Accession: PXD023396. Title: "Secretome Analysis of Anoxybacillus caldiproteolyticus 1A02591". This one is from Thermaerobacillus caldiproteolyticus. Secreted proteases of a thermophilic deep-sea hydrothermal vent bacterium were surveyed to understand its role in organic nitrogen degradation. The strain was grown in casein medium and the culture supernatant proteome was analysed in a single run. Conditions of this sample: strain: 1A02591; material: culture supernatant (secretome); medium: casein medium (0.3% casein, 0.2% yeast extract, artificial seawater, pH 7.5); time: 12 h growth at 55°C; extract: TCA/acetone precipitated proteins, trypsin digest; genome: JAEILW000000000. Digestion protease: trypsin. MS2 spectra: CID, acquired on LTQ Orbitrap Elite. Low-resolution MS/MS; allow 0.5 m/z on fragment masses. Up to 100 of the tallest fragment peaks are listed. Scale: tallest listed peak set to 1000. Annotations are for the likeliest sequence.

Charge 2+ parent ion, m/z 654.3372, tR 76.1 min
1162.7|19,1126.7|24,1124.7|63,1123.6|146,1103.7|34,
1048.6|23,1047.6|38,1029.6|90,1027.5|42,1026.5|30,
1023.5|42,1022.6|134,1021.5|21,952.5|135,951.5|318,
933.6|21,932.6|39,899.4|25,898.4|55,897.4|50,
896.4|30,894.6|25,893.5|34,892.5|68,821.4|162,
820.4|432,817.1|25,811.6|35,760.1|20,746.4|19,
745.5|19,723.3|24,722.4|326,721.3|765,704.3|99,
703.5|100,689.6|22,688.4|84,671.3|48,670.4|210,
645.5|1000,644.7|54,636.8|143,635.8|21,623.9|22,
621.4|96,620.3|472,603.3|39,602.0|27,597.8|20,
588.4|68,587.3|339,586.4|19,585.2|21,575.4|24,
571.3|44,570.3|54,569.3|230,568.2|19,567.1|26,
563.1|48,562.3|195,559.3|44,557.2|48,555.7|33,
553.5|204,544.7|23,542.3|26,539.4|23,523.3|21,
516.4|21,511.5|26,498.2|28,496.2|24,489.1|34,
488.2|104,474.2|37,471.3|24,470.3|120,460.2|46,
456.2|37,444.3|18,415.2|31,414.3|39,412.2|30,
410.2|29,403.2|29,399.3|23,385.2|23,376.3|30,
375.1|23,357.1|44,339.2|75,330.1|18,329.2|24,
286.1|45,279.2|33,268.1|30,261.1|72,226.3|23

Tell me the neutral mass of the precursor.
1306.660 Da, where the mass equals 2 times (m/z − 1.00728).

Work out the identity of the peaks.
261.1 → y2
376.3 → y3
523.3 → y4
620.3 → y5
721.3 → y6
820.4 → y7
951.5 → y8
1022.6 → y9
1123.6 → y10
562.3 → y10^2
286.1 → b3
357.1 → b4
488.2 → b5
587.3 → b6
688.4 → b7
932.6 → b9
1047.6 → b10
603.3 → y5-17
553.5 → y10-18^2
268.1 → b3-18
339.2 → b4-18
470.3 → b5-18
569.3 → b6-18
670.4 → b7-18
1029.6 → b10-18
329.2 → a4
460.2 → a5
559.3 → a6
645.5 → prec-18^2
471.3 → b5-18 isotope
489.1 → b5 isotope
570.3 → b6-18 isotope
588.4 → b6 isotope
621.4 → y5 isotope
671.3 → b7-18 isotope
722.4 → y6 isotope
821.4 → y7 isotope
933.6 → b9 isotope
952.5 → y8 isotope
1023.5 → y9 isotope
1048.6 → b10 isotope
1124.7 → y10 isotope

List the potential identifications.
IATAMVTPFDNK
Est. probability: 99%
Not ruled out: -

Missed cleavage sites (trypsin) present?
It has none.

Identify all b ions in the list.
b3, b4, b5, b6, b7, b9 and b10.